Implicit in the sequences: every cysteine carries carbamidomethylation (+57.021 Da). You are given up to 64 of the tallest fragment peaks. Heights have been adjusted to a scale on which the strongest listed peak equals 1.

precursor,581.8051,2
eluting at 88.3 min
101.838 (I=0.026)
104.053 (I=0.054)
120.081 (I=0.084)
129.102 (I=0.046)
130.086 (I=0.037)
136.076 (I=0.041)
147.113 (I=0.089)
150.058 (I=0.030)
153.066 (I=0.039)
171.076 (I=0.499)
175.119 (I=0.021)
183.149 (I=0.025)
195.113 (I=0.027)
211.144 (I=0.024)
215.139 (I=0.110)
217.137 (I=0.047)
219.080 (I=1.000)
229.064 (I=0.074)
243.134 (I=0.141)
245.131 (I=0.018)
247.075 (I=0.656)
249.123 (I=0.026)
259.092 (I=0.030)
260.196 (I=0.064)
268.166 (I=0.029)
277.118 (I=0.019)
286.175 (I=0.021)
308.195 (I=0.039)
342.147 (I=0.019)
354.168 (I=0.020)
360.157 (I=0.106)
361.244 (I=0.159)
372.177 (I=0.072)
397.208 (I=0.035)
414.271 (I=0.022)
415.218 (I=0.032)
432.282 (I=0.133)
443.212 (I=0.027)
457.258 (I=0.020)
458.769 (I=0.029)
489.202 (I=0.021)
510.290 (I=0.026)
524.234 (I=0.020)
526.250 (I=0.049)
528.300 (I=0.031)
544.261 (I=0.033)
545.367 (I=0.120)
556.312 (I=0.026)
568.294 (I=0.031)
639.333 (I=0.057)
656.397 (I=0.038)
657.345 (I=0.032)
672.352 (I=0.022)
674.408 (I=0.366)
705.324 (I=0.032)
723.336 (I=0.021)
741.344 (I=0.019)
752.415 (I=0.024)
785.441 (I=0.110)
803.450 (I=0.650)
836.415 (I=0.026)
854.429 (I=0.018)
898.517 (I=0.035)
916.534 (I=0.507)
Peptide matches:
  DMLEELATLK [near certain, 99%]
Modified residues: none | Formula: C50H87N11O18S | Calculated monoisotopic mass: 1161.5951 Da | Mass error: +0.4 ppm | Explained intensity: 77% | Cleavages seen: 8 of 9 | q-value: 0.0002 | Species: Marchantia polymorpha | Order not shown by the fragments: D1-M2
Annotation:
mz,ion
104.053,Imm-M
129.102,y1-H2O
130.086,y1-NH3
147.113,y1
215.139,internal-TL
217.137,internal-ML-CO
219.080,a2
229.064,b2-H2O
243.134,internal-LE
245.131,internal-ML
247.075,b2
259.092,internal-EE
260.196,y2
268.166,internal-LAT-H2O
286.175,internal-LAT
342.147,b3-H2O
354.168,internal-LEE-H2O
360.157,b3
361.244,y3
372.177,internal-LEE
414.271,y4-H2O
415.218,internal-ELAT
432.282,y4
443.212,internal-EELA
458.769,y8^2
489.202,b4
545.367,y5
656.397,y6-H2O
674.408,y6
785.441,y7-H2O
803.450,y7
898.517,y8-H2O
916.534,y8

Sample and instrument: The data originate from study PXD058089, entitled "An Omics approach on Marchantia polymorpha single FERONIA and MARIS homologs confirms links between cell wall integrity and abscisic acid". Sampled organism(s): Marchantia polymorpha. Cleaved with trypsin. Fragment spectra were generated by HCD and measured on Q Exactive Plus.